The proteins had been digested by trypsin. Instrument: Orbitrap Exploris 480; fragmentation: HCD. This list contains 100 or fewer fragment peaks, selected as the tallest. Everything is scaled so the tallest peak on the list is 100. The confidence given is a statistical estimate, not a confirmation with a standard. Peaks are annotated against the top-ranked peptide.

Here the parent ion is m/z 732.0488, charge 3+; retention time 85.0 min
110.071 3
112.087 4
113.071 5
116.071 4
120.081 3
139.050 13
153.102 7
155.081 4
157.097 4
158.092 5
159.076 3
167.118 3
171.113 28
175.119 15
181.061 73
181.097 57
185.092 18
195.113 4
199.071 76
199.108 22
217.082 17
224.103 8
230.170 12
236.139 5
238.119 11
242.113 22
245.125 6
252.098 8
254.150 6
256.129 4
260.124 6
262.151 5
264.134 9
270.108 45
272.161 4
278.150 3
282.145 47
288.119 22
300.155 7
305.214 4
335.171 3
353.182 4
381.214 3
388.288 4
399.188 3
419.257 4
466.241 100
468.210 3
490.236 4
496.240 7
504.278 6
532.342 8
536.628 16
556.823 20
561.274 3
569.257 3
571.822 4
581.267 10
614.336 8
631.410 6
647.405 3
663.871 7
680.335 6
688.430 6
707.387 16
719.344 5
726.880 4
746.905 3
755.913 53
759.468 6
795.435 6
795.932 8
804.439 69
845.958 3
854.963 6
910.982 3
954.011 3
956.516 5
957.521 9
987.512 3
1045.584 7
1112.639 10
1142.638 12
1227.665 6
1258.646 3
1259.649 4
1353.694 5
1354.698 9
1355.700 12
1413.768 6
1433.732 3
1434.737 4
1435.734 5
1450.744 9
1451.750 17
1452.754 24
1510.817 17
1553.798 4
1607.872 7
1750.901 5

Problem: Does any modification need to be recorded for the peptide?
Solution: Yes, the peptide is modified: acetylation on the N-terminus and a TMTpro tag on K12.

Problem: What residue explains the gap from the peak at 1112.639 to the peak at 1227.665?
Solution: The residue matching the gap of 115.026 is aspartate (D), residue mass 115.027.

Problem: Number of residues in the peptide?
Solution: 18 residues.

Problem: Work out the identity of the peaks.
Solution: y1 175.119 | y2 262.151 | y4 466.241 | y5 581.267 | y6 680.335 | y7 1112.639 | y7^2+ 556.823 | y8 1227.665 | y8^2+ 614.336 | y9^2+ 663.871 | y10 1413.768 | y10^2+ 707.387 | y11 1510.817 | y11^2+ 755.913 | y12 1607.872 | y12^2+ 804.439 | y13^2+ 854.963 | y15^2+ 954.011 | b2 217.082 | b3 288.119 | y1-17 158.092 | y2-17 245.125 | y11-18^2+ 746.905 | y12-18^2+ 795.435 | y12-17^2+ 795.932 | y13-18^2+ 845.958 | b2-18 199.071 | b3-18 270.108 | b5-18 468.210 | b6-18 569.257 | a3 260.124 | int PS-28 157.097 | int SA 159.076 | int PP-28 167.118 | int PT-28 171.113 | int PT-18 181.097 | int PS 185.092 | int PP 195.113 | int PT 199.108 | int SAP-18 238.119 | int SAP 256.129 | int PPS-18 264.134 | int PPS 282.145 | int PTT 300.155 | int PPSV 381.214 | int PSVD 399.188 | int PPSVD 496.240 | int VDK(+304.21) 647.405 | immonium R-17 112.087 | immonium F 120.081 | cleaved tag 305.214

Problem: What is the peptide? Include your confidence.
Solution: (+42.01)-SSAPTTPPSVDK(+304.21)VDGFSR
How sure: 99%

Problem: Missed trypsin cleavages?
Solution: Missed cleavage count: 1; located after K12.